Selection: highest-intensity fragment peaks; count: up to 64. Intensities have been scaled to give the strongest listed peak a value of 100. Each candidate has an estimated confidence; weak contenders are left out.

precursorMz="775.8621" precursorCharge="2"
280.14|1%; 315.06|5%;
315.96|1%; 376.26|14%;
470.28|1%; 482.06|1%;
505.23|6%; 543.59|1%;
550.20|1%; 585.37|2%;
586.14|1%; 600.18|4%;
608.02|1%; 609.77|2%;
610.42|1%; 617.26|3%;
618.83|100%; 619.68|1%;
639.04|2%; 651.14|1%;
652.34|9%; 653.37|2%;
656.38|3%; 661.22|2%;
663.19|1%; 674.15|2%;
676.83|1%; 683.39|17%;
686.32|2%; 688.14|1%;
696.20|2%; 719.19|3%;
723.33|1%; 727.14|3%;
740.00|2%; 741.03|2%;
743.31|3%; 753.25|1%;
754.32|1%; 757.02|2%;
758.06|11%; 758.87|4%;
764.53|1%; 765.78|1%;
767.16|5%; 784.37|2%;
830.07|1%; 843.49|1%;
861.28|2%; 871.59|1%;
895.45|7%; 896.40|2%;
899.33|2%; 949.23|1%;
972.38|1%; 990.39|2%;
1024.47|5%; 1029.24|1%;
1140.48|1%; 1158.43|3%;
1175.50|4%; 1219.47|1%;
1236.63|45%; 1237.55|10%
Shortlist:
  NAEPDEQDFEK[TMT6plex] (confidence 99%)
PTMs: a TMT 6/10/11-plex tag on K11
Formula: C63[13C]4H100N15[15N]O26
Precursor mass error: -0.2 ppm
Backbone bonds with an ion: 7 of 10
Source protein: Elongin-A (ELOA, Q14241)
Position in protein: 81-91
Organism: Homo sapiens
Precursor neutral mass: 1549.710 Da
Order not shown by the fragments: N1-A2, P4-D5, Q7-D8
Peak identities:
  315.06 b3
  376.26 y1
  505.23 y2
  618.83 y8^2
  639.04 b6-NH3
  652.34 y3
  653.37 y3 isotope
  656.38 b6
  683.39 y9^2
  895.45 y5
  896.40 y5 isotope
  899.33 b8
  1024.47 y6
  1158.43 b10-NH3
  1175.50 b10
  1236.63 y8
  1237.55 y8 isotope

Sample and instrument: Species: Homo sapiens. Conditions of this sample: strain: SH-SY5Y; material: cell lysate; extract: streptavidin enrichment of probe-labelled proteins. Enzyme used for proteolysis: trypsin. Fragmentation: CID; instrument: Orbitrap Fusion Lumos. Fragments were measured at unit resolution, so match them within 0.5 m/z.